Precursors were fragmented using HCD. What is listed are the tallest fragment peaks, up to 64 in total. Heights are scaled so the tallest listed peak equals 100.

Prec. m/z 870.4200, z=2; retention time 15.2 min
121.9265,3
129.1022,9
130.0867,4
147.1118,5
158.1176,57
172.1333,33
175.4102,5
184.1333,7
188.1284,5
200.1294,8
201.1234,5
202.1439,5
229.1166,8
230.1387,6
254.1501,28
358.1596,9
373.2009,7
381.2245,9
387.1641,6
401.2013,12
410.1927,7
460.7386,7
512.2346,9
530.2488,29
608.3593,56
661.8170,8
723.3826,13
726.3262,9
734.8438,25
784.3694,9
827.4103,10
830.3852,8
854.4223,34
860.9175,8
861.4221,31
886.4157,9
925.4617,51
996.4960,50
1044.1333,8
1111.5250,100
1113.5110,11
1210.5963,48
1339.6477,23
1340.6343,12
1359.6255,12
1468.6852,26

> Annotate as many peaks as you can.
147.11 [y1], 381.22 [y3], 608.36 [y5], 723.38 [y6], 854.42 [y7], 925.46 [y8], 996.50 [y9], 1111.53 [y10], 1210.60 [y11], 1339.65 [y12], 1468.69 [y13], 734.84 [y13++], 784.37 [y14++], 401.20 [b4], 530.25 [b5], 886.42 [b9], 1359.63 [b13], 129.10 [y1-H2O], 130.09 [y1-NH3], 661.82 [y12-NH3++], 254.15 [b3-H2O], 512.23 [b5-H2O], 726.33 [b7-H2O], 861.42 [p-H2O++], 201.12 [TV internal], 229.12 [VE internal], 358.16 [VEE internal]

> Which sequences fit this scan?
ATVEEVDAAMN[Deamidated]ARPHK
How sure: 99%